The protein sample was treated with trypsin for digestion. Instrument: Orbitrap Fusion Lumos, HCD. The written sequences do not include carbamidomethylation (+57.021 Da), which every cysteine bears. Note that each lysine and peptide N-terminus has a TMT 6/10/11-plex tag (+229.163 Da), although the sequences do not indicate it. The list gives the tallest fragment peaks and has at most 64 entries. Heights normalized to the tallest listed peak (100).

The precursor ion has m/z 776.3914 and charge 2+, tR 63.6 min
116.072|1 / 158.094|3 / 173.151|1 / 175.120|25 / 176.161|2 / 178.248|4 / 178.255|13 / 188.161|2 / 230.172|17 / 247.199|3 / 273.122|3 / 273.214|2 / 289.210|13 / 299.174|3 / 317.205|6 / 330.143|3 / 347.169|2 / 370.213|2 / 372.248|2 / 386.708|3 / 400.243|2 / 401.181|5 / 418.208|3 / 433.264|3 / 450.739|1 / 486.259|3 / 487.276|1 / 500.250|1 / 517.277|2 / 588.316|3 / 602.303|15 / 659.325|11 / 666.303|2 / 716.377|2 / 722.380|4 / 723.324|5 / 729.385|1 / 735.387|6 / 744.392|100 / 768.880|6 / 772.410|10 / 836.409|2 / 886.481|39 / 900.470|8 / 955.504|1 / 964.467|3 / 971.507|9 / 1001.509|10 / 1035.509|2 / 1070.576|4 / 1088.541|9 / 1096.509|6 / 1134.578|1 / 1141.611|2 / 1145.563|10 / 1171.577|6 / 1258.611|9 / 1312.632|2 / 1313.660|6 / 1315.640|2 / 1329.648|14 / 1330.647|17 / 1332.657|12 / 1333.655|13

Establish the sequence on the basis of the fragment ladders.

The neutral mass is 1550.768 Da for the 2+ precursor at m/z 776.3914.

The y ions, taken from the C-terminus, build up from water plus a proton (19.018):
y1 175.120: +156.102 = R
y3 347.169: +172.049 = possibly D + G
y4 418.208: +71.039 = A
y5 517.277: +99.069 = V
y6 588.316: +71.039 = A
y7 716.377: +128.061 = Q
y9 886.481: +170.104 = possibly A + V, or G + L/I
y10 1001.509: +115.028 = D
y11 1088.541: +87.032 = S
Subtract the last y ion from the whole peptide (MH+): 463.23 = possibly M(+15.99) + S, after taking off the terminal +229.16

The b ions, taken from the N-terminus, build up from a proton (1.007):
b1 317.205: +316.198 = S with the terminal +229.16
b? 666.303: +349.098 = residues left unassigned
b? 723.324: +57.021 = G
b? 836.409: +113.085 = L/I
b? 964.467: +128.058 = Q
b? 1035.509: +71.042 = A
b? 1134.578: +99.069 = V

From b 317.205, y 1088.541 and the neutral mass: 147.04 = M(+15.99)

Reading, N- to C-terminus: SM[Oxidation]SDGLQAVA[172.049]R (unresolved stretches are given as masses). Each L may be isoleucine.

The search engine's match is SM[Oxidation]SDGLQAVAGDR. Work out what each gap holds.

172.049: GD, 172.048 by calculation
Total: 1550.756 Da calculated, 1550.768 Da from the precursor.

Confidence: 99%
What each peak is:
| m/z | ion |
|---|---|
| 158.09 | y1-NH3 |
| 175.12 | y1 |
| 230.17 | whole tag |
| 273.12 | y2-NH3 |
| 289.21 | a1 |
| 299.17 | internal GLQ |
| 317.21 | b1 |
| 330.14 | y3-NH3 |
| 347.17 | y3 |
| 370.21 | internal GLQA |
| 400.24 | b2-CH4SO |
| 401.18 | y4-NH3 |
| 418.21 | y4 |
| 487.28 | b3-CH4SO |
| 500.25 | y5-NH3 |
| 517.28 | y5 |
| 588.32 | y6 |
| 602.30 | b4-CH4SO |
| 659.33 | b5-CH4SO |
| 666.30 | b4 |
| 716.38 | y7 |
| 723.32 | b5 |
| 744.39 | parent-CH4SO++ |
| 772.41 | b6-CH4SO |
| 836.41 | b6 |
| 886.48 | y9 |
| 900.47 | b7-CH4SO |
| 964.47 | b7 |
| 971.51 | b8-CH4SO |
| 1001.51 | y10 |
| 1035.51 | b8 |
| 1070.58 | b9-CH4SO |
| 1088.54 | y11 |
| 1134.58 | b9 |
| 1141.61 | b10-CH4SO |
| 1171.58 | y12-CH4SO |
| 1313.66 | b12-CH4SO |